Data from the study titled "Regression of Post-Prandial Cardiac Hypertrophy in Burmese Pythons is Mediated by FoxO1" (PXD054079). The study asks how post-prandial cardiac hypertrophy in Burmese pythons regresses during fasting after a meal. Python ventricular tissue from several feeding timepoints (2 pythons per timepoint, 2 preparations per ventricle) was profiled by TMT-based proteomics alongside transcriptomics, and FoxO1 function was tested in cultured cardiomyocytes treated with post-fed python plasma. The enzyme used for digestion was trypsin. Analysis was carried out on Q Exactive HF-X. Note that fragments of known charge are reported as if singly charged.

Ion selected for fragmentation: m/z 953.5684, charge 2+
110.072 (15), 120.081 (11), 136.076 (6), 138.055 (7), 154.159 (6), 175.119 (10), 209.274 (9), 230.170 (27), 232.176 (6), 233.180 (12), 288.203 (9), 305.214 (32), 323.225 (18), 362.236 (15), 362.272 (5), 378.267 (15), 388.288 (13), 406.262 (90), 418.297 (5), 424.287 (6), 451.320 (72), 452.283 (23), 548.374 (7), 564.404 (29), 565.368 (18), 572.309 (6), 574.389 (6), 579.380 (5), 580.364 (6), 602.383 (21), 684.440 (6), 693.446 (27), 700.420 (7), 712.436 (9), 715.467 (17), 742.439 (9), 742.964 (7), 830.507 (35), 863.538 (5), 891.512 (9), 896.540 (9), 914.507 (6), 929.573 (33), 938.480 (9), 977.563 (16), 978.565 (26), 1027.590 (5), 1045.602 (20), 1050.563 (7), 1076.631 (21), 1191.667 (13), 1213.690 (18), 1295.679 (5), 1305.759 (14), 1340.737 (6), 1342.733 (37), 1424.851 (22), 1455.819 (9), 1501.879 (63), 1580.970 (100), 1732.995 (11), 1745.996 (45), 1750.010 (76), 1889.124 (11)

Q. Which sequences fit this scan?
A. [TMTpro]-TPVLFDVHEIK[TMTpro], 99%

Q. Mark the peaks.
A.
406.262,b1
451.320,y1
1342.733,b9
830.507,y4
929.573,y5
305.214,cleaved tag
564.404,y2
693.446,y3
1076.631,b7
602.383,b3
1213.690,b8
715.467,b4
977.563,b6
378.267,a1
110.072,Imm-H
1191.667,y7
120.081,Imm-F
1455.819,b10
574.389,a3
572.309,internal PVLFD

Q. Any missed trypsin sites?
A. No.